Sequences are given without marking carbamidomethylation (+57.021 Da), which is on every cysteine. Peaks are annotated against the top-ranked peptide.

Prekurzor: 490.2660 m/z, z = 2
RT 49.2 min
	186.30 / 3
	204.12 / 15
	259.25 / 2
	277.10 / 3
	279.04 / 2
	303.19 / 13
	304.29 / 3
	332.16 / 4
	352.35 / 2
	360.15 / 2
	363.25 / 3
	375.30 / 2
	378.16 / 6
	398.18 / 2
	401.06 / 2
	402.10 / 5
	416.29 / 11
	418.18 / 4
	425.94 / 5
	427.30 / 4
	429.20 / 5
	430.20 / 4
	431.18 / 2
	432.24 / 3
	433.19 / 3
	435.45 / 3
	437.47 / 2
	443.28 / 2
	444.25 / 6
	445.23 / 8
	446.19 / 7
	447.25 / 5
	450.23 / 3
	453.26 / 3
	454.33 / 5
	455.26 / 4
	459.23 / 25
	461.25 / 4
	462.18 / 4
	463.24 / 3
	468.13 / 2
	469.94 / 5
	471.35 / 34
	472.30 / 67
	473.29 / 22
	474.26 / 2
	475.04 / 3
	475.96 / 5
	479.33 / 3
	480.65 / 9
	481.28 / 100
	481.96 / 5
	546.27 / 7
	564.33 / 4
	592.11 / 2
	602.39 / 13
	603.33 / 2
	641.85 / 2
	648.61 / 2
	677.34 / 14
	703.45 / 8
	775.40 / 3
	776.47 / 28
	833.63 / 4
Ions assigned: 204.12 is y2+ | 259.25 is b2-H2O+ | 277.10 is b2+ | 303.19 is y3+ | 360.15 is b3-H2O+ | 378.16 is b3+ | 416.29 is y4+ | 481.28 is prec-H2O++ | 546.27 is b4-H2O+ | 564.33 is b4+ | 602.39 is y5+ | 603.33 is y5+ 13C | 677.34 is b5+ | 703.45 is y6+ | 776.47 is b6+
Candidate: (+27.99)-TFTWLVGK
Probability: 90%
PTMs: formylation on the N-terminus; Monoisotopic mass: 978.5175 Da; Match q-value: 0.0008; Residues the ladder does not order: T1-F2, G7-K8

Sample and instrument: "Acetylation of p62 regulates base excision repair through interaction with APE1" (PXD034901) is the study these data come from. The specimen is from Homo sapiens. Experimental condition: material: cells; genotype: Flag-p62 K264Q (acetylation-mimic) expression; treatment: pull-down bait Flag-p62-K264Q; extract: Flag-M2 affinity purification. The protein sample was treated with trypsin for digestion. How were the spectra acquired? On LTQ Orbitrap Elite, using CID. Low-resolution MS/MS; allow 0.5 m/z on fragment masses.